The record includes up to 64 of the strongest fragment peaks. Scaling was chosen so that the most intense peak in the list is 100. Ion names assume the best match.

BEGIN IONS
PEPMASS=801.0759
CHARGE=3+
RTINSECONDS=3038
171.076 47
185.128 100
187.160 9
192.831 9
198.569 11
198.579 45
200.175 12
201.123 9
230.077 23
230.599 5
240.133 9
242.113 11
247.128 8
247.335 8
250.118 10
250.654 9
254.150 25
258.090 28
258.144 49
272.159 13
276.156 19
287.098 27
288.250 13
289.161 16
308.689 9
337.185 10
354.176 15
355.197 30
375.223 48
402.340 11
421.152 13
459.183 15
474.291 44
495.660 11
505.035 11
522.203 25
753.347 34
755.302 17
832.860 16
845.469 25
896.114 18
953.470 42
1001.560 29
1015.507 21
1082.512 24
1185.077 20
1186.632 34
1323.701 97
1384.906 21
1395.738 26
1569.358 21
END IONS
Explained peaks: b2 185.128, y13 1323.701, y2-H2O 258.144, y3 375.223, y4 474.291, y12 1186.632, b4-H2O 355.197, y10 1001.560, internal PC[+57.0215] 258.090, y8 845.469, b3-H2O 254.150, internal TPC[+57.0215]Y 522.203, y2 276.156, b3 272.159, internal PC[+57.0215]Y 421.152, internal LS 201.123
Putative peptide: ALSTPC[+57.0215]YTIAHNAGVNASVVVEK (confidence 90%)
Modifications: carbamidomethylation on C6
Theoretical neutral mass: 2400.2107 Da
Precursor error: -2.0 ppm
Explained intensity: 49%

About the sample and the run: Origin (species): Schistosoma mansoni. Recorded for this sample: material: esophageal fragment of adult worm; time: adult, 45 days after mouse infection. Digestion: trypsin. The instrument was Q Exactive HF.